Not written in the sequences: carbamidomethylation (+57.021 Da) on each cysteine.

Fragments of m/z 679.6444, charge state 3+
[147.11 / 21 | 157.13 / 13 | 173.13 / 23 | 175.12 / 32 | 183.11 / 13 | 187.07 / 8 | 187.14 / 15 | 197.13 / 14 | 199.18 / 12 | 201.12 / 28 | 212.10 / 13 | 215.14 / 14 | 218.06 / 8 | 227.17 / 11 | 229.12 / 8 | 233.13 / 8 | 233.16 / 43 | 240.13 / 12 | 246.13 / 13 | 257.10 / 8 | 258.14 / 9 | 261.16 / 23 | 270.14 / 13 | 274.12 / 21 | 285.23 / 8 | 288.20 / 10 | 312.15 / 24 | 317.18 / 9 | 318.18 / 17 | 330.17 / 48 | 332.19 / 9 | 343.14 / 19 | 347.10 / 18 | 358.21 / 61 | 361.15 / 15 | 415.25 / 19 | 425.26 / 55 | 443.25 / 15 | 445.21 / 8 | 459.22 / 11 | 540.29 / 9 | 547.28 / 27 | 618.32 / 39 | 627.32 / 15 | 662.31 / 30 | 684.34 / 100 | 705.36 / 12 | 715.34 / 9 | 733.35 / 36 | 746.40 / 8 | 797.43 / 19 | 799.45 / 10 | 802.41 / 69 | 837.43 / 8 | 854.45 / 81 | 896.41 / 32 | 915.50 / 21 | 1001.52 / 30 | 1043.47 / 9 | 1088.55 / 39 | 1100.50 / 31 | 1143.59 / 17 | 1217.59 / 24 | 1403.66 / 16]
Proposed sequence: LCSLCGEESFGIGSDHIR
Conf.: secure
Modified residues: only the fixed ones; Error: +1.1 ppm; Intensity explained: 40%; Precursor neutral mass: 2035.911 Da; Stretches of unproven order: L1-C2, L4-C5, G6-E7
Fragment matches: 684.34 y6 | 854.45 y8 | 425.26 y3 | 1088.55 y10 | 175.12 y1 | 1001.52 y9 | 1217.59 y11 | 274.12 b2 | 343.14 b3-18 | 797.43 y7 | 347.10 internal CGE | 318.18 internal FGI | 1403.66 y13 | 361.15 b3 | 627.32 y5 | 246.13 a2 | 240.13 internal IGS-18 | 288.20 y2 | 258.14 internal IGS | 540.29 y4 | 837.43 y8-17

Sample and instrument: The sample originates from Schistosoma mansoni. Proteins were subjected to digestion with trypsin.